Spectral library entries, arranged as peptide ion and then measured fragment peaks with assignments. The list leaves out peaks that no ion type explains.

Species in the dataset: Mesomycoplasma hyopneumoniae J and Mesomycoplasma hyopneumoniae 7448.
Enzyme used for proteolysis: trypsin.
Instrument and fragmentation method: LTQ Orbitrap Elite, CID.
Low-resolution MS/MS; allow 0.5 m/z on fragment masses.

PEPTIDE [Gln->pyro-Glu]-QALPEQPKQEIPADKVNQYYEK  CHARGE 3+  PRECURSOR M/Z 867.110
536.5 14 (y_8^2)
678.1 65 (y_11^2)
734.3 21 (y_12^2)
769.0 100 (y_19^3)
935.5 13 (b_17^2)
943.6 14 (y_7)
944.7 8 (y_7 iso1)
975.8 54 (y_16^2)
1003.7 5 (b_9)
1071.7 11 (y_8)
1132.7 24 (b_10)
1133.7 11 (b_10 iso1)
1153.0 17 (y_19^2)
1186.8 8 (y_9)
1245.9 18 (b_11)
1246.8 5 (b_11 iso1)
1337.7 6 (y_11-NH3)
1354.8 29 (y_11)
1355.8 21 (y_11 iso1)
Match probability: 0.99

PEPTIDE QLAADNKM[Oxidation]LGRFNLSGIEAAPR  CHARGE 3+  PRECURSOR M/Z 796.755
631.0 100 (y_17^3)
666.0 22 (y_12^2)
694.7 20 (y_13^2)
751.1 21 (y_14^2)
824.6 34 (y_15^2)
913.7 33 (y_9)
914.9 16 (y_9 iso1)
945.7 89 (y_17^2)
988.4 16 (b_18^2)
1003.3 38 (y_18^2)
1027.8 20 (y_10)
1038.9 43 (y_19^2)
1074.3 75 (y_20^2)
Match probability: 0.99

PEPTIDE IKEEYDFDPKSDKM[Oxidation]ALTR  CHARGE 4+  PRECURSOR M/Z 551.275
388.4 100 (y_10^3)
460.3 7 (y_4)
475.8 30 (y_12^3)
581.9 24 (y_10^2 or b_14^3)
648.6 56 (y_16-H2O^3)
654.6 24 (y_16^3)
697.1 8 (y_17^3)
778.4 7 (b_6)
1040.5 17 (b_8)
1041.5 6 (b_8 iso1)
Match probability: 0.99

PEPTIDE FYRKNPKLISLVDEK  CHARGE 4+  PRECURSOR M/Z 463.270
276.1 26 (y_2)
391.1 27 (y_3)
454.3 58 (b_11^3)
490.3 57 (y_4)
491.4 8 (y_4 iso1)
524.5 9 (b_8^2)
525.7 100 (b_13^3)
580.9 36 (b_9^2)
603.4 9 (y_5)
624.5 32 (b_10^2)
681.1 86 (b_11^2)
Match probability: 0.99